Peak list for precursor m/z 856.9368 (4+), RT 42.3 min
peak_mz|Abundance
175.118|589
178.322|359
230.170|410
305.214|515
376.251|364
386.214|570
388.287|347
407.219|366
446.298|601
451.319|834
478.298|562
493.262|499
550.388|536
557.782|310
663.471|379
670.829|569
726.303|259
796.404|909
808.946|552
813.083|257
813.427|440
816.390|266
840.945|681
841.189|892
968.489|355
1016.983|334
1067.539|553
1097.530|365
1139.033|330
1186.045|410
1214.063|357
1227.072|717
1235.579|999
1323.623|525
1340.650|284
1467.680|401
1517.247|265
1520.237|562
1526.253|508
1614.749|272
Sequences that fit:
* [+304.2071]-AM[+15.9949]K[+304.2071]PPGGESSNLFGSPEEATPSSRPNR - 0.90
Modified residues: a TMTpro tag on the N-terminus, oxidation on M2 and a TMTpro tag on K3
Formula: C133[13C]14H236N38[15N]4O49S
Matched intensity: 56%
Bonds covered: 11 of 26
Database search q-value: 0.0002
From protein: Jupiter microtubule associated homolog 2 (JPT2, Q9H910)
Protein positions: 16-42
Protein's organism: Homo sapiens
Precursor neutral mass: 3423.718 Da
Order not shown by the fragments: M2-K3, P4-E8, S9-N11, F13-S15, P16-E17, A19-T20, P21-R24, P25-N26
Ions assigned:
1235.58	y24^2
796.40	y7-NH3
1227.07	y24-NH3^2
840.95	b11^2
175.12	y1
386.21	y3
670.83	y12^2
478.30	b3^2
1323.62	y12-NH3
305.21	tag ion
493.26	y9^2
813.43	y7
1467.68	y14-NH3
407.22	y7^2
1097.53	y10-NH3
376.25	b1
968.49	y9-NH3
1016.98	y19^2
557.78	y10^2
1340.65	y12
1614.75	y15-NH3
816.39	y15^2

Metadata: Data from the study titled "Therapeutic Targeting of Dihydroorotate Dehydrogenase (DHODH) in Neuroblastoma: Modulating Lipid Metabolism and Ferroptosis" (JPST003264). Taxonomy: Homo sapiens. Conditions of this sample: strain: SK-N-BE(2)C; material: cells; medium: DMEM with 10% fetal bovine serum; mixed conditions: Regorafenib vs DMSO vehicle, DHODH shRNA knockdown vs LacZ control; fraction: fraction 7. Protease used: trypsin. The peptide ions were fragmented by HCD; the mass spectrometer was Orbitrap Fusion Lumos.